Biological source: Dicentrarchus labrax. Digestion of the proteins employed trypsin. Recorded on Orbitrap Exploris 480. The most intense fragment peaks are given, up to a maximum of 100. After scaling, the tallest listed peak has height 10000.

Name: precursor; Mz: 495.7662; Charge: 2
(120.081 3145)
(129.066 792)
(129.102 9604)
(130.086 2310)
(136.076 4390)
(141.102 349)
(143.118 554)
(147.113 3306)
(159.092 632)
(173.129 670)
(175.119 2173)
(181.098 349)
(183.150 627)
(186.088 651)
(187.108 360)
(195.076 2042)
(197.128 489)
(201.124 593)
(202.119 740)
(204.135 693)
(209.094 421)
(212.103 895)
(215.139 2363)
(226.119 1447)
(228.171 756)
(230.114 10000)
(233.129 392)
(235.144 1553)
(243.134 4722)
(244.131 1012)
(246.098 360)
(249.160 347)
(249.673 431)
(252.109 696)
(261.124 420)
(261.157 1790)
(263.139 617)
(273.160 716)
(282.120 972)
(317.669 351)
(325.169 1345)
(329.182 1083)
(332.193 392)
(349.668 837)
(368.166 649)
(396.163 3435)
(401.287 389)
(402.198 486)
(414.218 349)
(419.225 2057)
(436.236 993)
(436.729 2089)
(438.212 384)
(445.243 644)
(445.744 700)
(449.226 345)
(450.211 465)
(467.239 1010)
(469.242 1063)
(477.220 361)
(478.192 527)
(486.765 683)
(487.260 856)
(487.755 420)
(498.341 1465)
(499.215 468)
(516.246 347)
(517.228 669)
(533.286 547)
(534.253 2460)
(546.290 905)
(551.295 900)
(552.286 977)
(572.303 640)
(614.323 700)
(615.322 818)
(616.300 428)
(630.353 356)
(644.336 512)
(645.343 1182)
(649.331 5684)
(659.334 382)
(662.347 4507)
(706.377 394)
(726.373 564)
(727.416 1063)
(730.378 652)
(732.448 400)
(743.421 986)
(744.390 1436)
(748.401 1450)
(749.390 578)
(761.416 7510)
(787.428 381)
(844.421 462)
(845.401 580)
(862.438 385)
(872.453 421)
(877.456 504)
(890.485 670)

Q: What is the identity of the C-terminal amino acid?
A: Residue: lysine (K).

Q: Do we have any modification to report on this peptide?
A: No modifications to list.

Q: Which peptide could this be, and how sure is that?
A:
1. TQVKDSANK: confident, 99%

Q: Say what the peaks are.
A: y1 +K (147.113) | y2 +N (261.157) | y3 +A (332.193) | y4 +S (419.225) | y5 +D (534.253) | y6 +K (662.347) | y7 +V (761.416) | y8^2 +Q (445.243) | b2 +TQ (230.114) | b3 +V (329.182) | b5 +KD (572.303) | b6 +S (659.334) | b7 +A (730.378) | b8 +N (844.421) | y1-18 (129.102) | y1-17 (130.086) | y2-17 (244.131) | y4-17 (402.198) | y5-18 (516.246) | y5-17 (517.228) | y6-18 (644.336) | y7-17 (744.390) | y8-17 (872.453) | y8-18^2 (436.236) | y8-17^2 (436.729) | b2-18 (212.103) | a2 (202.119) | precursor-18^2 (486.765) | y8^2 13C (445.744)

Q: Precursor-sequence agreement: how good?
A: Calculated m/z 495.7644 implies an error of +3.7 ppm.

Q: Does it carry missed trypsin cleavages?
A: 1 missed: after K4.

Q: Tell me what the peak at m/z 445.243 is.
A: The peak at m/z 445.243 is assigned to y8^2, which represents the last 8 residues (QVKDSANK), charge 2+.